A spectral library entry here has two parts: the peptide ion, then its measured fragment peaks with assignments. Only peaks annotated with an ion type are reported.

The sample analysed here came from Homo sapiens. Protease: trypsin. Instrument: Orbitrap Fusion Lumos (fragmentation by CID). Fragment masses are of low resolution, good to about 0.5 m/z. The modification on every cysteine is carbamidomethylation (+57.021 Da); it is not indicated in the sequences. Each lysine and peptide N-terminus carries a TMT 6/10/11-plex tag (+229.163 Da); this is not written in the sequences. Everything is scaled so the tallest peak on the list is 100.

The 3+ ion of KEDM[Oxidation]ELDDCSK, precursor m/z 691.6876
416.5 13 b3++
611.2 2 b6++
623.4 5 y3+
624.4 2 y3+ isotope
670.8 100 y9-H2O++ or y9-NH3++
726.3 7 b8++
738.5 4 y4+
739.4 2 y4+ isotope
853.5 2 y5+
854.5 1 y5+ isotope
Estimated confidence: 0.99